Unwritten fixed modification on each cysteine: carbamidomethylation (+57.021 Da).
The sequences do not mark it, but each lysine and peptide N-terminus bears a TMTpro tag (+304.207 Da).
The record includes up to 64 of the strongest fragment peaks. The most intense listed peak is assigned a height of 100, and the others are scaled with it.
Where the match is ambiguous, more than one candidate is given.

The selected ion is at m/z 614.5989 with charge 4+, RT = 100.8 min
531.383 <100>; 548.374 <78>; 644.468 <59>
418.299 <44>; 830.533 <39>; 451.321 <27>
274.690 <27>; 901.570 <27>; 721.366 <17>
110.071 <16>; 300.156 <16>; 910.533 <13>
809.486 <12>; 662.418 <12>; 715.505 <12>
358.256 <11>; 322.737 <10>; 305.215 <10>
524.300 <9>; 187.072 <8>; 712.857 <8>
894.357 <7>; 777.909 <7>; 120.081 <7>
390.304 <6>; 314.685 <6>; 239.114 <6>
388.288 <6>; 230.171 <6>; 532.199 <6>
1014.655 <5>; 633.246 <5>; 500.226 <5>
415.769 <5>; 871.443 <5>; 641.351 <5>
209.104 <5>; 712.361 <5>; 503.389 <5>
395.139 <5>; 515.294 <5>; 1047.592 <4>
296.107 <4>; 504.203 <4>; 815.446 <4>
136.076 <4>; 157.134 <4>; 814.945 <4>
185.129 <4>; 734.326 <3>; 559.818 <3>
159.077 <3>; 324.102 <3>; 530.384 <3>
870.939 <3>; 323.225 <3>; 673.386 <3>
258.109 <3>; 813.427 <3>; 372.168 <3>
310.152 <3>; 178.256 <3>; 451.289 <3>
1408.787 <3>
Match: LILADALCYAHTFNPK
Assignment confidence: 99%
Calculated monoisotopic mass: 2454.3590 Da
Precursor error: +3.0 ppm
Share of listed intensity explained: 89%
Cleavages seen: 15 of 15
From protein: Cytosol aminopeptidase (Lap3, Q9CPY7)
Neutral mass: 2454.366 Da
Peak annotations:
- 110.071: immonium H
- 120.081: immonium F
- 136.076: immonium Y
- 157.134: internal LA-CO
- 159.077: internal AD-CO
- 185.129: internal LA
- 187.072: internal AD
- 209.104: internal AH
- 239.114: internal HT
- 258.109: internal ADA
- 274.690: y2 2+
- 296.107: internal CY-CO
- 300.156: internal LAD
- 305.215: cleaved tag
- 310.152: internal AHT
- 324.102: internal CY
- 372.168: internal YAH
- 390.304: a1
- 395.139: internal CYA
- 418.299: b1
- 451.321: y1
- 500.226: internal HTFN
- 503.389: a2
- 515.294: y6-H2O 2+
- 524.300: y6 2+
- 531.383: b2
- 532.199: internal CYAH
- 548.374: y2
- 559.818: y7 2+
- 641.351: y8 2+
- 644.468: b3
- 662.418: y3
- 712.361: y9-H2O 2+
- 712.857: y9-NH3 2+
- 715.505: b4
- 721.366: y9 2+
- 777.909: y10 2+
- 809.486: y4
- 813.427: y11 2+
- 814.945: b12-H2O 2+
- 815.446: b12-H2O 2+ M+1
- 830.533: b5
- 870.939: y12 2+
- 871.443: y12 2+ M+1
- 901.570: b6
- 910.533: y5
- 1014.655: b7
- 1047.592: y6
- 1408.787: b10

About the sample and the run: Taxon: Mus musculus. The study asks how mutant CHCHD10 drives metabolic rewiring and the mitochondrial integrated stress response in the heart before bioenergetic failure. Heart tissue from CHCHD10 knock-in mutant mice and wild-type controls was profiled by proteomics. Conditions of this sample: material: heart. Proteolysis was carried out with trypsin. How were the spectra acquired? On Orbitrap Fusion Lumos, using HCD.